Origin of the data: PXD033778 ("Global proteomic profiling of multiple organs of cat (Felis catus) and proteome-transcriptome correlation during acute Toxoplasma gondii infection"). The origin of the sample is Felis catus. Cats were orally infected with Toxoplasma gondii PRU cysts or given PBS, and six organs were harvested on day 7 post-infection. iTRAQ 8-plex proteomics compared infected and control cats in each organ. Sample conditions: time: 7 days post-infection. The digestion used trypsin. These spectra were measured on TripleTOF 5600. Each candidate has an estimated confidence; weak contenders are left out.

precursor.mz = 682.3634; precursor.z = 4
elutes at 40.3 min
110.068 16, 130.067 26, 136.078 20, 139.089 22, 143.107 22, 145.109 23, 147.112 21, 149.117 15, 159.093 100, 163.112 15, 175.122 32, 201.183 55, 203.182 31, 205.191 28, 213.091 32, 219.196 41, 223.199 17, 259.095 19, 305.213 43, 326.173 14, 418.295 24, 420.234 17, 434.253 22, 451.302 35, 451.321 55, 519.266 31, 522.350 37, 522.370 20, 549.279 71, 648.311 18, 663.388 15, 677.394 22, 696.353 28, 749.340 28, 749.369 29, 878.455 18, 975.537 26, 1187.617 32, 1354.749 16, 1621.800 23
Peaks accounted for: 175.122 -> y1+ +R | 519.266 -> y4+ +MVN | 648.311 -> y5+ +E | 749.369 -> y6+ +T | 975.537 -> y8+ +LL | 1187.617 -> y10+ +PD | 434.253 -> b1+ +(itraq8)-E | 549.279 -> b2+ +D | 696.353 -> b3+ +F | 677.394 -> b6++ +PQK(itraq8) | 326.173 -> internal PDL | 159.093 -> immonium W | 305.213 -> whole tag
Peptide matches:
#1 (itraq8)-EDFPQK(itraq8)WPDLLTEMVNR [0.99]
Mods: an iTRAQ 8-plex tag on the N-terminus and an iTRAQ 8-plex tag on K6
Formula: C109[13C]14H192N30[15N]2O35S
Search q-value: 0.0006
Protein match: Exportin-2 (CSE1L, A0ABI7ZRW1)
Position in protein: 123-139
Organism: Felis catus
Measured neutral mass: 2725.424 Da
Order not shown by the fragments: P4-K6, P8-D9, M14-N16